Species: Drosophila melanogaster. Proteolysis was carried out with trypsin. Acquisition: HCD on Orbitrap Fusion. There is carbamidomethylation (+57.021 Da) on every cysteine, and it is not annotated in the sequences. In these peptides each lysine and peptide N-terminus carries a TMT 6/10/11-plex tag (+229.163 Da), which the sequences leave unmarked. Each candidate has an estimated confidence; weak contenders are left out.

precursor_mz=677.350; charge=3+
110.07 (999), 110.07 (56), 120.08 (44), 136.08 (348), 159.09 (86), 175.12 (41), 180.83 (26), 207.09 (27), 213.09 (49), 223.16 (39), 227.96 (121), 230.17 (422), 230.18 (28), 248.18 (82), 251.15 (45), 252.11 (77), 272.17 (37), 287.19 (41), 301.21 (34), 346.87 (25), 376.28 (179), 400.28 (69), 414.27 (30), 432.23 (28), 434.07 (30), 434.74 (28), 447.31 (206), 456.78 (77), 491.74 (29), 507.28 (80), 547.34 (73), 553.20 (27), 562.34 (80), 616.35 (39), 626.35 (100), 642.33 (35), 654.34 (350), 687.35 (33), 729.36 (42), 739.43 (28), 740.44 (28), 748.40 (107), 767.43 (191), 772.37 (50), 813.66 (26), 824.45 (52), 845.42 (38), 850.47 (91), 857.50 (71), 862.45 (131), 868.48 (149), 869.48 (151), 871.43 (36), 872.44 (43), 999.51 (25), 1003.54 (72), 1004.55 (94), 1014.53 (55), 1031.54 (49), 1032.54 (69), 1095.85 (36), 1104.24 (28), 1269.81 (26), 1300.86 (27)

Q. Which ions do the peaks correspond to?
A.
376.28 y1 +K
447.31 y2 +A
562.34 y3 +D
748.40 y5 +AD
862.45 y6 +N
999.51 y7 +H
287.19 b1 +G
507.28 b3 +YG
654.34 b4 +F
767.43 b5 +I
868.48 b6 +T
1031.54 b7 +Y
845.42 y6-NH3
491.74 y7-NH3^2+
850.47 b6-H2O
626.35 a4
739.43 a5
1003.54 a7
252.11 internal HN
110.07 immonium H
120.08 immonium F
136.08 immonium Y
230.17 tag ion
869.48 b6 isotope

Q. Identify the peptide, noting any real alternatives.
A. GYGFITYHNADDAK
Chance of being right: 99%